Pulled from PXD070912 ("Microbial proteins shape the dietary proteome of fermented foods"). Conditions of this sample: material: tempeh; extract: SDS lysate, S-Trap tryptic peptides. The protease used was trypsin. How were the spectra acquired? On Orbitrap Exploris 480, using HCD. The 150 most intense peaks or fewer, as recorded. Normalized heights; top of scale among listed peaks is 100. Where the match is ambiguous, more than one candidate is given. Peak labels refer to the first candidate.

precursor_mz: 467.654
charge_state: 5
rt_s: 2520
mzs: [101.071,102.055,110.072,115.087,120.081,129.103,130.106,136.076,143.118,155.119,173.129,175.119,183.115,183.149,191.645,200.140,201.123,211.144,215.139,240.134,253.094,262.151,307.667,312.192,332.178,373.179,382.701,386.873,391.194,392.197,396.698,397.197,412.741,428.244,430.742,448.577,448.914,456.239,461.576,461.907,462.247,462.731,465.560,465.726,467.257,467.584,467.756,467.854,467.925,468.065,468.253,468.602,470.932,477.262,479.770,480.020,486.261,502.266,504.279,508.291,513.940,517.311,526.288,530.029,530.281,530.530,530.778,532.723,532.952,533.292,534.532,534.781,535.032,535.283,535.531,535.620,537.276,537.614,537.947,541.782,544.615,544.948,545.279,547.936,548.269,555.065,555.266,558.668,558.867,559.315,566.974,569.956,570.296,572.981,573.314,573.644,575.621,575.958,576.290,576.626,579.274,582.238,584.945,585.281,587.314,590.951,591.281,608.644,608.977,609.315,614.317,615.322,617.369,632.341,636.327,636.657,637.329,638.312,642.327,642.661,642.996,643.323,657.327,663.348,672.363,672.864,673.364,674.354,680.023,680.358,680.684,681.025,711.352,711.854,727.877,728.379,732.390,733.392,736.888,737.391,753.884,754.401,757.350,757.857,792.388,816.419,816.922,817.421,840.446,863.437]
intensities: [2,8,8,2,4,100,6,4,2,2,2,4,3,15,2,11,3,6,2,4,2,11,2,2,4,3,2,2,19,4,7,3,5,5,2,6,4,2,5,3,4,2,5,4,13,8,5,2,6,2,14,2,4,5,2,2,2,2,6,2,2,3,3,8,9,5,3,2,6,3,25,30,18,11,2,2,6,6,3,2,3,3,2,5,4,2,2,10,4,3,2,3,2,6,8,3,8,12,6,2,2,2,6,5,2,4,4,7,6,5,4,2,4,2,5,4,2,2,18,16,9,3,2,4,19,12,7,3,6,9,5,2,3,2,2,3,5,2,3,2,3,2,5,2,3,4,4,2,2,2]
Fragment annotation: y3 (391.19); y11++ (672.36); y16+++ (642.33); y16+++ 13C (642.66); y11++ 13C (672.86); y14+++ 13C (575.96); y2 (262.15); b2 (200.14); y16+++ 13C2 (643.00); y17+++ 13C (680.36); H immonium (110.07); y14+++ (575.62); E immonium (102.06); y15+++ (608.64); y11++ 13C2 (673.36); y11+++ (448.58); y4 (504.28); y17+++ (680.02); y15+++ 13C (608.98); y13+++ 13C (537.61); y13+++ (537.28); y14+++ 13C2 (576.29); y6 (732.39); y15+++ 13C2 (609.32); y1 (175.12); y11+++ 13C (448.91); internal PLTVDH (663.35); y3 13C (392.20); y5 (617.37); internal PLTVD (526.29); y13+++ 13C2 (537.95); y12++ (736.89); b2-NH3 (183.12); y12-NH3++ (728.38); y9++ (559.32); y14+++ 13C3 (576.63); y12-H2O++ (727.88); internal EKDL (486.26); y7++ (430.74); y6 13C (733.39); internal PLT (312.19); y12++ 13C (737.39)
Peptide: AKPLTVDHEPEKEKDLIESR [high, 99%]
Modified residues: none
Matched intensity: 33%
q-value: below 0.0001